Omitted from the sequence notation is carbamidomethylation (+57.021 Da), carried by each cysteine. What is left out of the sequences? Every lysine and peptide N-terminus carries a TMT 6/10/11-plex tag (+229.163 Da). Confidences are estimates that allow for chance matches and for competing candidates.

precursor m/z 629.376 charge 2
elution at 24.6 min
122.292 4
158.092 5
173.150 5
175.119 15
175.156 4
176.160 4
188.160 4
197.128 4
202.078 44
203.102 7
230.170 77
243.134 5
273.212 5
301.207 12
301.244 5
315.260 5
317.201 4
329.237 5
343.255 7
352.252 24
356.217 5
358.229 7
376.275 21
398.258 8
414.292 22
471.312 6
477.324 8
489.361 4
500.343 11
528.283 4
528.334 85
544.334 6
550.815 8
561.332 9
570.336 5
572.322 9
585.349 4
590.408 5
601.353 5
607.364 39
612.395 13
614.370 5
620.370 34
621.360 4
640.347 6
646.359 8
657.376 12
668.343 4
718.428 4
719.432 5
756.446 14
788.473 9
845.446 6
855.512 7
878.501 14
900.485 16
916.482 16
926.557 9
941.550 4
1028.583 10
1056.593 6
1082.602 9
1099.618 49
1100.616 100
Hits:
#1 SSYTTIK [30%]
#2 SVTELTK with a sodium ion in place of a proton (+21.982 Da); the site is not settled [20%]
Precursor neutral mass: 1256.737 Da
Annotation (top candidate):
m/z 230.170: whole tag
m/z 317.201: b1
m/z 376.275: y1
m/z 489.361: y2
m/z 590.408: y3
m/z 620.370: parent-H2O^2+
m/z 640.347: a4
m/z 668.343: b4
m/z 941.550: y6

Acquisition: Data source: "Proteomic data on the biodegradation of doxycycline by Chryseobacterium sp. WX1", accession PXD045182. The sample under study is from Chryseobacterium sp. P567. The sample: strain: WX1; material: cells; time: 24 h; medium: doxycycline degradation medium. The digesting enzyme was trypsin. Run on Orbitrap Exploris 480, fragmented with HCD.